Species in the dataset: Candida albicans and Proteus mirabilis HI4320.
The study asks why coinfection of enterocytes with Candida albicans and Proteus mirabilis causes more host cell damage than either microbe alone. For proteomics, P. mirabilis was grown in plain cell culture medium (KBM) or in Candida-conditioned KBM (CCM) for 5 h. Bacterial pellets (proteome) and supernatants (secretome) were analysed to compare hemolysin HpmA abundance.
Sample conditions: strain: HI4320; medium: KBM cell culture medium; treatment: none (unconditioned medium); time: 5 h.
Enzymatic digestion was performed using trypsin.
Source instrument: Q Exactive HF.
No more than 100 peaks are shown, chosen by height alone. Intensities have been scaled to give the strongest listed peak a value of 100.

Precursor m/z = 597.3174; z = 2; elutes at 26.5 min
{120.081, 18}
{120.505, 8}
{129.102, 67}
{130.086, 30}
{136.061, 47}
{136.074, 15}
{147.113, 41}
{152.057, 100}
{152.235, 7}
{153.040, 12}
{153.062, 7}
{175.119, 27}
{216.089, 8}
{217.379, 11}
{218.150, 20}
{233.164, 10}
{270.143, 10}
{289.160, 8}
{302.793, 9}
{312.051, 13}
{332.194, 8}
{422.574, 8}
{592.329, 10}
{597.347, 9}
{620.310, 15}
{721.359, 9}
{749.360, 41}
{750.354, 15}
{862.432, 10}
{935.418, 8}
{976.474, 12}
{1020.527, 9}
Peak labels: 147.113 [y(1)], 218.150 [y(2)], 332.194 [y(3)], 620.310 [b(5)], 749.360 [b(6)], 862.432 [b(7)], 976.474 [b(8)], 129.102 [y(1)-H2O], 130.086 [y(1)-NH3], 721.359 [a(6)], 136.074 [Y immonium]
Interpretation: RNYSVELNAK, 0.99
Molecular formula: C51H84N16O17
Theoretical neutral mass: 1192.6200 Da
Error: +0.2 ppm
Share of listed intensity explained: 43%
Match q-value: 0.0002
Species: Proteus mirabilis
Observed mass: 1192.620 Da
Residues the ladder does not order: R1-V5